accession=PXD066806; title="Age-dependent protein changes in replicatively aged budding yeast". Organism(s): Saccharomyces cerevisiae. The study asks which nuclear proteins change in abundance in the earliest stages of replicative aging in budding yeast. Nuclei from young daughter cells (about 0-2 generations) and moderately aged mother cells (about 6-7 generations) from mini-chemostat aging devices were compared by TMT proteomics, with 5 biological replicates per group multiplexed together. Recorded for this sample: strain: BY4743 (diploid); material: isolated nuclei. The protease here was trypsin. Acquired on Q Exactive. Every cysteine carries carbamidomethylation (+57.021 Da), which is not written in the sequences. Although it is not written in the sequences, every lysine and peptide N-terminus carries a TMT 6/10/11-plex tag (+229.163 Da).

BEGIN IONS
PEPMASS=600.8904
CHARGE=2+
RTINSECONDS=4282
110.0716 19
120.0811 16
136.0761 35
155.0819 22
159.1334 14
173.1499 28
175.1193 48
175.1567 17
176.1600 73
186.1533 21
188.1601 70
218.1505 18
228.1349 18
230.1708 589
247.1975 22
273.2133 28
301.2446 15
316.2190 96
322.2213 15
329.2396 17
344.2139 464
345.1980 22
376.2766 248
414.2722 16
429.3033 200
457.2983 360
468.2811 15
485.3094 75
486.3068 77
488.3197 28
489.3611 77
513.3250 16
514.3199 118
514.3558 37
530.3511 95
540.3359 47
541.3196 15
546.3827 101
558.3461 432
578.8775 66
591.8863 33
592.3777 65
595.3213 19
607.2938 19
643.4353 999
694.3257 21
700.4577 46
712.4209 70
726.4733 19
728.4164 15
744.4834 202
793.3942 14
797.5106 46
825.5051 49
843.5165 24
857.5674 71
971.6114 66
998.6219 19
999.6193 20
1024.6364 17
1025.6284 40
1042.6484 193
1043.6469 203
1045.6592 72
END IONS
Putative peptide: NLTPGLK (0.99)
Modifications: only the fixed ones; Precursor mass error: +1.6 ppm; Share of listed intensity explained: 72%; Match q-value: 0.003; Protein match: Non-selective voltage-gated ion channel 1 (POR1, P04840); Taxon: Saccharomyces cerevisiae; Observed mass: 1199.766 Da
Ions assigned:
mz,ion
155.0819,internal PG
230.1708,tag ion
316.2190,a1
322.2213,y4^2
344.2139,b1
376.2766,y1
429.3033,a2
457.2983,b2
489.3611,y2
530.3511,a3
540.3359,b3-H2O
541.3196,b3-NH3
546.3827,y3
558.3461,b3
591.8863,precursor-H2O^2
592.3777,precursor-NH3^2
643.4353,y4
712.4209,b5
726.4733,y5-H2O
744.4834,y5
797.5106,a6
825.5051,b6
857.5674,y6